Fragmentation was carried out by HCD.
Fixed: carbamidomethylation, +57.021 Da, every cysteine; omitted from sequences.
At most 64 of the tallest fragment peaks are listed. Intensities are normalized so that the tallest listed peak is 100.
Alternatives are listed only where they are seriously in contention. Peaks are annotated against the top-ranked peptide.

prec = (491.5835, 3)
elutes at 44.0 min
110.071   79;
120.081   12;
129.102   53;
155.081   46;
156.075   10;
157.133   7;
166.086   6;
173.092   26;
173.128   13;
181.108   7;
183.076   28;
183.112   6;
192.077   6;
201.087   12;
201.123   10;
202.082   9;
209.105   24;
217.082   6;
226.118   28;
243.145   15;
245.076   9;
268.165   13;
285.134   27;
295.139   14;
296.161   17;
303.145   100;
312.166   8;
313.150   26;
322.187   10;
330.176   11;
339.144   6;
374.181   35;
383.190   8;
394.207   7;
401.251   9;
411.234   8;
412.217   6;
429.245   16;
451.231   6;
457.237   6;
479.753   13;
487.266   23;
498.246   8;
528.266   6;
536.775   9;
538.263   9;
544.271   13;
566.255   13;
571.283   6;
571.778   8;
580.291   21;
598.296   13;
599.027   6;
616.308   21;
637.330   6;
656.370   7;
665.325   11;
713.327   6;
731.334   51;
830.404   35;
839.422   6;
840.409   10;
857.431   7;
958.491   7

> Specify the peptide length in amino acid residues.
Its length is 13 residues.

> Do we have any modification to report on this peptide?
No, none.

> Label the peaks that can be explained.
imm(H) (110.071) | imm(F) (120.081) | y1 (166.086) | a2 (173.092) | int LS-CO (173.128) | b2-H2O (183.076) | int LS-H2O (183.112) | b2 (201.087) | int LS (201.123) | int SN (202.082) | int DE-CO (217.082) | int NK (243.145) | int DE (245.076) | y2-H2O (285.134) | b3-H2O (296.161) | y2 (303.145) | int SNK-H2O (312.166) | int LAH (322.187) | int SNK (330.176) | y3 (374.181) | b4-H2O (383.190) | int SNKV (429.245) | int ELAH (451.231) | int NKVD (457.237) | y8^2 (479.753) | y4 (487.266) | y9-NH3^2 (528.266) | y9^2 (536.775) | y10-H2O^2 (571.283) | y10-NH3^2 (571.778) | y10^2 (580.291) | y5-H2O (598.296) | y5 (616.308) | y6-H2O (713.327) | y6 (731.334) | y7 (830.404) | b8-H2O (839.422) | b8-NH3 (840.409) | b8 (857.431) | y8 (958.491)

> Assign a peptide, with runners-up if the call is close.
EALSNKVDELAHF [0.99]